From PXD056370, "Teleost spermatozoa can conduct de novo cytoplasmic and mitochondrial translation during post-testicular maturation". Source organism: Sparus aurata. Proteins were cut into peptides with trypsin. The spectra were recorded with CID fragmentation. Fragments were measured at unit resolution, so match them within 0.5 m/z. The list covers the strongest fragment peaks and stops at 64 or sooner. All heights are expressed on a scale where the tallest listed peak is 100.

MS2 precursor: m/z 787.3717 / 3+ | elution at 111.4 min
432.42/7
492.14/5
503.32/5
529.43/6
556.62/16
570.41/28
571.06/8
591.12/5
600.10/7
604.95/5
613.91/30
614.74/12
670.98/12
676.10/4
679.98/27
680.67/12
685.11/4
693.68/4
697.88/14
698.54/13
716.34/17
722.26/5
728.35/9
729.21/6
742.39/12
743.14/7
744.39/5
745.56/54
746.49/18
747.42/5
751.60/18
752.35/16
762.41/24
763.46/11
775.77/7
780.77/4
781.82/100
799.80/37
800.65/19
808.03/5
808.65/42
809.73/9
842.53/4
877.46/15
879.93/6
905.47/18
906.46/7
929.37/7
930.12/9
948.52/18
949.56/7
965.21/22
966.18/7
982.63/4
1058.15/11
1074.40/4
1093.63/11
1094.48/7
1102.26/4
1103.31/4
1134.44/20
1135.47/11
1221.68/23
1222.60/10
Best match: (+229.16)-SIVTDC(+57.02)PHSWADC(+57.02)VAWAR
Estimated confidence: 99%
Calculated mass: 2359.1041 Da | Precursor mass error: -4.6 ppm | Backbone bonds with an ion: 14 of 17 | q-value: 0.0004 | Measured neutral mass: 2359.093 Da | Order not shown by the fragments: S1-V3, T4-D5
Annotation:
432.42  y3
503.32  y4
529.43  b3
570.41  b8^2
613.91  b9^2
670.98  y11-18^2
679.98  y11^2
697.88  b10-18^2
728.35  y12^2
742.39  b11^2
744.39  y6-18
745.56  b5
746.49  b5 isotope
762.41  y6
763.46  y6 isotope
781.82  prec-18^3
799.80  b12^2
808.65  y13^2
877.46  y7
879.93  b13^2
905.47  b6
906.46  b6 isotope
948.52  y8
949.56  y8 isotope
965.21  b15^2
1058.15  b16^2
1093.63  b17^2
1134.44  y9
1135.47  y9 isotope
1221.68  y10
1222.60  y10 isotope